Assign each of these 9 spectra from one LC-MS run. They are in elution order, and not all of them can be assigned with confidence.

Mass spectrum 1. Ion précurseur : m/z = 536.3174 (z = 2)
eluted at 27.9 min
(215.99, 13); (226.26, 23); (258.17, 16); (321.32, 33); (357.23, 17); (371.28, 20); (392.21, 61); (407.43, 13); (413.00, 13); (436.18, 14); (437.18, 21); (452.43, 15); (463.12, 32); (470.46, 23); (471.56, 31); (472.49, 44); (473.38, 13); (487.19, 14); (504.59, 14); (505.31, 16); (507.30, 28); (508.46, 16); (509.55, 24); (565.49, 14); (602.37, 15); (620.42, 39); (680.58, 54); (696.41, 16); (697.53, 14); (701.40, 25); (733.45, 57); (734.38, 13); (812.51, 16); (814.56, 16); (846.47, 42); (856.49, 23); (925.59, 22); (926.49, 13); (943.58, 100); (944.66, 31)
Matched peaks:
| m/z | ion |
|---|---|
| 392.21 | y3 +MNK |
| 507.30 | y4 +D |
| 620.42 | y5 +I |
| 733.45 | y6 +L |
| 846.47 | y7 +L |
| 943.58 | y8 +P |
| 472.49 | y8++ |
| 226.26 | b2 +KP |
| 452.43 | b4 +LL |
| 565.49 | b5 +I |
| 680.58 | b6 +D |
| 925.59 | b8 +MN |
| 602.37 | y5-H2O |
| 321.32 | b3-H2O |
| 734.38 | y6 iso1 |
| 926.49 | b8 iso1 |
| 944.66 | y8 iso1 |
Putative IDs: {"KPLLIDMNK": "almost certain"}
PTMs: none; Formula: C48H86N12O13S; Precursor mass error: +4.1 ppm; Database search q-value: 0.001

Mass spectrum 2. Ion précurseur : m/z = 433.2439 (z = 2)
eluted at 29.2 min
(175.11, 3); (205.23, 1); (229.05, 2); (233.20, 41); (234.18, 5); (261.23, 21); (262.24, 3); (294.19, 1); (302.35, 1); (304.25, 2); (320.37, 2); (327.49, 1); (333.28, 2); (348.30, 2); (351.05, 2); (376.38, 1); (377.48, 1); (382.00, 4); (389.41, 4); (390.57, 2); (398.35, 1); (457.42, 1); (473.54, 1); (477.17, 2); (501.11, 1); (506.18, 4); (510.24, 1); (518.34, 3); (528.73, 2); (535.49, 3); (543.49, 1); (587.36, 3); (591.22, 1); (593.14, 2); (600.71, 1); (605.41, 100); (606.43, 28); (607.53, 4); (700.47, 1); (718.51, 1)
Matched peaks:
| m/z | ion |
|---|---|
| 175.11 | y1 +R |
| 389.41 | y3 +TL |
| 518.34 | y4 +E |
| 605.41 | y5 +S |
| 261.23 | b2 +FI |
| 348.30 | b3 +S |
| 587.36 | y5-H2O |
| 233.20 | a2 |
| 320.37 | a3 |
| 390.57 | y3 iso1 |
| 606.43 | y5 iso1 |
Putative IDs: {"FISETLR": "more likely than not"}

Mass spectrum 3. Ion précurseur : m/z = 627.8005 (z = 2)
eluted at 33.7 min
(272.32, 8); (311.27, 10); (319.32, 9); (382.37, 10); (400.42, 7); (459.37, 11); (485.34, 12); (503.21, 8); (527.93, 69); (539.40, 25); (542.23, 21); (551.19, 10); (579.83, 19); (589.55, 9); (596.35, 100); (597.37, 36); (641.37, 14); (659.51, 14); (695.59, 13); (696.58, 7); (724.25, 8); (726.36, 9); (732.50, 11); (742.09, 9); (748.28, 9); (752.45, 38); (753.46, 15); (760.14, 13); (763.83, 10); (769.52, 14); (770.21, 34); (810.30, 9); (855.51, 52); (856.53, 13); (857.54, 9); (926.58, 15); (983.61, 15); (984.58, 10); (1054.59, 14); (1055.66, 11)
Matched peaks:
| m/z | ion |
|---|---|
| 319.32 | y3 +GSR |
| 539.40 | y5 +GY |
| 596.35 | y6 +G |
| 695.59 | y7 +V |
| 752.45 | y8 +G |
| 855.51 | y9 +C |
| 926.58 | y10 +A |
| 983.61 | y11 +G |
| 1054.59 | y12 +A |
| 527.93 | y12++ |
| 272.32 | b3 +SLA |
| 400.42 | b5 +GA |
| 503.21 | b6 +C |
| 659.51 | b8 +GV |
| 311.27 | b4-H2O |
| 382.37 | b5-H2O |
| 485.34 | b6-H2O |
| 641.37 | b8-H2O |
| 597.37 | y6 iso1 |
| 696.58 | y7 iso1 |
| 753.46 | y8 iso1 |
| 856.53 | y9 iso1 |
| 984.58 | y11 iso1 |
| 1055.66 | y12 iso1 |
Putative IDs: {"SLAGACGVGGYGSR": "highly likely"}

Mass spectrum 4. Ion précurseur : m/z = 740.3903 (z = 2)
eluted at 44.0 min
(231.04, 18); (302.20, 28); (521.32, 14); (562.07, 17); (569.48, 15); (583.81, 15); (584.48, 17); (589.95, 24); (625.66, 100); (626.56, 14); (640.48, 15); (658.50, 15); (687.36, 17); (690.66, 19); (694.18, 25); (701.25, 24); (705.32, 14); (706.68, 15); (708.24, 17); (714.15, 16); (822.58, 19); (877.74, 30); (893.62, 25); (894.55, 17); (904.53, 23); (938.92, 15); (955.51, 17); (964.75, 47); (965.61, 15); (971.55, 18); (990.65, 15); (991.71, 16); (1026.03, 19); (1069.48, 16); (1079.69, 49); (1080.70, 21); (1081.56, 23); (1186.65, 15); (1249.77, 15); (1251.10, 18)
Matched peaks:
| m/z | ion |
|---|---|
| 521.32 | y4 |
| 822.58 | y7 +TAE |
| 893.62 | y8 +A |
| 964.75 | y9 +A |
| 1079.69 | y10 +D |
| 589.95 | y11++ +V |
| 1249.77 | y12 +A |
| 625.66 | y12++ |
| 231.04 | b2 +TE |
| 302.20 | b3 +A |
| 1186.65 | b12 |
| 569.48 | b6-H2O |
| 640.48 | b7-H2O |
| 658.50 | b7 or b13-H2O++ |
| 894.55 | y8 iso1 |
| 965.61 | y9 iso1 |
| 1080.70 | y10 iso1 |
Putative IDs: {"TEAVDAATAEKVFK": "almost certain"}
PTMs: none; Formula: C65H106N16O23; Precursor mass error: +3.0 ppm; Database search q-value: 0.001

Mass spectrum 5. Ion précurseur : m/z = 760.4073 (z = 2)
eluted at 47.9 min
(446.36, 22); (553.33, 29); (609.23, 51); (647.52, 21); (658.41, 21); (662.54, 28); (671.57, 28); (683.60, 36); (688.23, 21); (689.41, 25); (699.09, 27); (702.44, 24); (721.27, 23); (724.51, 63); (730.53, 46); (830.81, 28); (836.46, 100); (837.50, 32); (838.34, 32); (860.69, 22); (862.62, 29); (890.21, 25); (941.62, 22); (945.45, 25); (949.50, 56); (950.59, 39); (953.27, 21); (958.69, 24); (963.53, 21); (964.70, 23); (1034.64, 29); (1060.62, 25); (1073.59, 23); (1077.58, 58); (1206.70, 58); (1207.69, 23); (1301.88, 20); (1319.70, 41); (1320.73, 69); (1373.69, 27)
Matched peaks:
| m/z | ion |
|---|---|
| 446.36 | y4 |
| 689.41 | y6 +QD |
| 836.46 | y7 +F |
| 949.50 | y8 +L |
| 1077.58 | y9 +Q |
| 1206.70 | y10 +E |
| 1319.70 | y11 +L |
| 724.51 | y12++ +K |
| 683.60 | b6 |
| 958.69 | b8 +FQ |
| 1073.59 | b9 +D |
| 1060.62 | y9-NH3 |
| 553.33 | b5-NH3 |
| 941.62 | b8-NH3 |
| 837.50 | y7 iso1 |
| 950.59 | y8 iso1 |
| 1207.69 | y10 iso1 |
Putative IDs: {"AKLEQLFQDEVAK via the M+1 peak": "highly likely"}
PTMs: none; Formula: C68H111N17O22

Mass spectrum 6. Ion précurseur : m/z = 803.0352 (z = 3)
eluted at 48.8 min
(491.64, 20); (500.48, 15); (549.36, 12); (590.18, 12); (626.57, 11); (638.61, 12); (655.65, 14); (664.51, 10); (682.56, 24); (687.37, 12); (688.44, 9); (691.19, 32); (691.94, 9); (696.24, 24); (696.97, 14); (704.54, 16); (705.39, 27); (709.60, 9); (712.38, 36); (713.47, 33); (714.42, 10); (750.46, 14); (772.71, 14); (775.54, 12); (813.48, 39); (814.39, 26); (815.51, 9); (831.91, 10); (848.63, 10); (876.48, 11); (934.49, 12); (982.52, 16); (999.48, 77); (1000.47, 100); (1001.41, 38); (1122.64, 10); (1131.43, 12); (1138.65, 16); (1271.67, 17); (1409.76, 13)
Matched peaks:
| m/z | ion |
|---|---|
| 549.36 | y5 |
| 712.38 | y6 +Y |
| 813.48 | y7 +T |
| 999.48 | y8 +W |
| 500.48 | y8++ |
| 655.65 | b12++ |
| 848.63 | b15++ +VWT |
| 1131.43 | b20++ |
| 982.52 | y8-NH3 |
| 876.48 | y16-H2O++ |
| 814.39 | y7 iso1 |
Putative IDs: {"FKQYANDNGVDGVWTYDDATK": "highly likely"}
PTMs: none; Formula: C107H151N27O37; Precursor mass error: +3.1 ppm; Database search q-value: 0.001

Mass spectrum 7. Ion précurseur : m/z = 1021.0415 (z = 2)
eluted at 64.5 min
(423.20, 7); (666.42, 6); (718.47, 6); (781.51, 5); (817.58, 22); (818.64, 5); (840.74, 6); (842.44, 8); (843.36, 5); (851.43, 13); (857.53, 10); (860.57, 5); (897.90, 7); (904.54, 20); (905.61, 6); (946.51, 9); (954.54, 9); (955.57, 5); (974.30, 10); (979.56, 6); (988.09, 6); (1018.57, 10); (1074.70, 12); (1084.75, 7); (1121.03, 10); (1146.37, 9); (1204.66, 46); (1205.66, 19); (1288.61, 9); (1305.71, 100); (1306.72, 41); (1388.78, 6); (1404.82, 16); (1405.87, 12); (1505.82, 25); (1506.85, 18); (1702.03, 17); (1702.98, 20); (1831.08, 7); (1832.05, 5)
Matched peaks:
| m/z | ion |
|---|---|
| 817.58 | y8 |
| 904.54 | y9 +S |
| 1018.57 | y10 +N |
| 1204.66 | y11 +W |
| 1305.71 | y12 +T |
| 1404.82 | y13 +V |
| 1505.82 | y14 +T |
| 1702.03 | y16 +PV |
| 851.43 | y16++ |
| 1831.08 | y17 +E |
| 1288.61 | y12-NH3 |
| 842.44 | y16-H2O++ |
| 718.47 | b7-H2O |
| 818.64 | y8 iso1 |
| 905.61 | y9 iso1 |
| 1205.66 | y11 iso1 |
| 1306.72 | y12 iso1 |
| 1405.87 | y13 iso1 |
| 1506.85 | y14 iso1 |
| 1702.98 | y16 iso1 |
| 1832.05 | y17 iso1 |
Putative IDs: {"LPEPVTVTWNSGTLTNGVR": "almost certain"}
PTMs: none; Formula: C90H145N25O29; Precursor mass error: +2.2 ppm; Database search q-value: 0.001

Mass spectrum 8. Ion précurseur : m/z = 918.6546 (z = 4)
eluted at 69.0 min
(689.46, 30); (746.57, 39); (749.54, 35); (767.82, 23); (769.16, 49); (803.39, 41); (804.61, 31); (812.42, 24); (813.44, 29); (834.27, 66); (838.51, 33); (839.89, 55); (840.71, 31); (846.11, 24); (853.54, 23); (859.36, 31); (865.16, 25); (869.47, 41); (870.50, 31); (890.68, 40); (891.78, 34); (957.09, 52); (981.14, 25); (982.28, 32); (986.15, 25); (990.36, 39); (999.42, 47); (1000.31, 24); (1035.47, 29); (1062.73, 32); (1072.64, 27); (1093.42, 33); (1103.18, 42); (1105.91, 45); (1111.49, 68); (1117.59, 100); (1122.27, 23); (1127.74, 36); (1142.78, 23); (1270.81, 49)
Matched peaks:
| m/z | ion |
|---|---|
| 689.46 | y7 |
| 746.57 | y8 +G |
| 803.39 | y9 +G |
| 890.68 | y10 +S |
| 1062.73 | y12 +GD |
| 812.42 | y17++ |
| 869.47 | y19++ +GG |
| 1117.59 | y34+++ |
Putative IDs: {"SAYPGQITSNMFCAGYLEGGKDSCQGDSGGPVVCSGK via the M+1 peak": "about even", "SAYPGQITSN[+0.9840]MFCAGYLEGGKDSCQGDSGGPVVCSGK": "less likely", "SAYPGQ[+0.9840]ITSNMFCAGYLEGGKDSCQGDSGGPVVCSGK": "less likely"}

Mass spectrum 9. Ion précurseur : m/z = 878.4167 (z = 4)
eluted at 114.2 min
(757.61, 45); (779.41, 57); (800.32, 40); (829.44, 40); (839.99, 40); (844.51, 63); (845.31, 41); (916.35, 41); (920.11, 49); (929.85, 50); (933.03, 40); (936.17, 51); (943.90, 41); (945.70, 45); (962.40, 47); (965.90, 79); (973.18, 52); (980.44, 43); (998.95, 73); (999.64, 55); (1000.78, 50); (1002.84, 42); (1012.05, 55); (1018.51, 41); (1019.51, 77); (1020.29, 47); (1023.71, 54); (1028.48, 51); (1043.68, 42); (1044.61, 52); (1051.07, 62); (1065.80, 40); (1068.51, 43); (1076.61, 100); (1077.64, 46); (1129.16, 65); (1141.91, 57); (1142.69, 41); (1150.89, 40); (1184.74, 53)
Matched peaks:
| m/z | ion |
|---|---|
| 962.40 | y15++ |
| 829.44 | b8 |
Putative IDs: {"TPEVTCVVVDVSQDDPEVQFTWYIN[+0.9840]NEQVR": "less likely", "TPEVTCVVVDVSQDDPEVQFTWYINN[+0.9840]EQVR": "less likely", "TPEVTCVVVDVSQDDPEVQ[+0.9840]FTWYINNEQVR": "less likely"}

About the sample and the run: Sample origin: Homo sapiens. Sample conditions: material: cancer cells. The protease used was trypsin. The instrument was LTQ Orbitrap Velos, and the fragmentation method was CID. The fragment scans are low resolution (about ±0.5 m/z).